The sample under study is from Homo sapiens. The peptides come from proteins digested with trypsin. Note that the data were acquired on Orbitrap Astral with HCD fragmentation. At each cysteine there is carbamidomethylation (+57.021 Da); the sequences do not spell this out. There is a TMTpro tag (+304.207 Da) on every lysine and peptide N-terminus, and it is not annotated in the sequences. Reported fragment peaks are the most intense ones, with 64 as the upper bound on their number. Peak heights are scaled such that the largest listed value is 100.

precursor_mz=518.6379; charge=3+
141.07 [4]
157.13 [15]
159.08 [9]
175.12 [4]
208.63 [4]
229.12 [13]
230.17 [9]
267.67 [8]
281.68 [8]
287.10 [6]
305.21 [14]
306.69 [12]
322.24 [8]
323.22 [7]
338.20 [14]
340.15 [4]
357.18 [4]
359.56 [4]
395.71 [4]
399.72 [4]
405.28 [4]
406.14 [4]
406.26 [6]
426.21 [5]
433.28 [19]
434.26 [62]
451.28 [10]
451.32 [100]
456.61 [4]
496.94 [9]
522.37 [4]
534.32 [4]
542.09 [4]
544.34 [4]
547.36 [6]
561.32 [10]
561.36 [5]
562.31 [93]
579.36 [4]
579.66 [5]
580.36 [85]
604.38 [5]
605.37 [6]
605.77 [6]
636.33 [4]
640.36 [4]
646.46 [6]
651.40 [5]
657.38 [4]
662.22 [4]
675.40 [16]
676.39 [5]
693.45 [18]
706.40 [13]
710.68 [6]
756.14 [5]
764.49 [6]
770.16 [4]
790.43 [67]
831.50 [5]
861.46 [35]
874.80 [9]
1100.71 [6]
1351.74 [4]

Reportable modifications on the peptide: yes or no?
No, nothing to report.

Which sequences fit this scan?
EQLDALEK
ID confidence: 99%
Not ruled out: none close

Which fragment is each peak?
y1 451.32
b2 562.31
y2 580.36
b4 790.43
b1 434.26
b5 861.46
y3 693.45
b3 675.40
whole tag 305.21
int(LD) 229.12
y2-18^2+ 281.68
a1 406.26
y4 764.49
b3-18 657.38
a2 534.32
int(QLD) 357.18

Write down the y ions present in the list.
y1, y2, y3 and y4.

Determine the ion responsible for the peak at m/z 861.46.
It is b5 at m/z 861.46: the first 5 residues (EQLDA), charge 1+.

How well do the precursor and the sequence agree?
-2.5 ppm, based on a calculated m/z of 518.6392.

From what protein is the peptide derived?
Intersectin-2 (ITSN2, Q9NZM3), residues 597 to 604.